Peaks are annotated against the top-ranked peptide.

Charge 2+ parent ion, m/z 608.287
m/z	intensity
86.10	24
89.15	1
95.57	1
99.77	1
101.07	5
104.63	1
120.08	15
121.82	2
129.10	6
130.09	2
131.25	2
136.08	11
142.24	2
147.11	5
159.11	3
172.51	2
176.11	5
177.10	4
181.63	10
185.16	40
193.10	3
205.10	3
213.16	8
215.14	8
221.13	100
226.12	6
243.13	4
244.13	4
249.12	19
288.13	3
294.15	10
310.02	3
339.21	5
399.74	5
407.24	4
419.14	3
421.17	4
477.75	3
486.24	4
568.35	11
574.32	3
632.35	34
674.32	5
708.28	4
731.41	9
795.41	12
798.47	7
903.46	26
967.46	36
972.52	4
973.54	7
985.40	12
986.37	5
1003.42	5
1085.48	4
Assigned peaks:
147.11 y1 +K
294.15 y2 +M[+15.9949]
407.24 y3 +I
632.35 y5 +PQ
795.41 y6 +Y
967.46 y8 +GD
249.12 b2 +TF
421.17 b4 +GD
129.10 y1-H2O
130.09 y1-NH3
568.35 y5-CH4SO
731.41 y6-CH4SO
903.46 y8-CH4SO
288.13 b3-H2O
221.13 a2
177.10 FG-CO internal
205.10 FG internal
226.12 PQ internal
486.24 PQIM[+15.9949] internal
86.10 imm. L/I
101.07 imm. Q
120.08 imm. F
136.08 imm. Y
Proposed peptide: TFGDYPQIM[+15.9949]K (99%)
Formula: C55H82N12O17S
Calculated monoisotopic mass: 1214.5642 Da
Matched intensity: 67%
Cleavages seen: 6 of 9
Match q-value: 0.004
Peptide ends: one end was not made by the enzyme

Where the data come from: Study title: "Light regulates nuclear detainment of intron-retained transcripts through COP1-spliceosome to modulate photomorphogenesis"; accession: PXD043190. Sample: Arabidopsis thaliana. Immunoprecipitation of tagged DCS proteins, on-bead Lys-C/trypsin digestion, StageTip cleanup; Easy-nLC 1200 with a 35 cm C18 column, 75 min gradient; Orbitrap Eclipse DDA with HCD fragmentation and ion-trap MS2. Sample details: genotype: DCS1 overexpression (YFP tag); treatment: immunoprecipitation bait DCS1 (YFP tag). Protease for the digest: trypsin. Precursor fragmentation: HCD.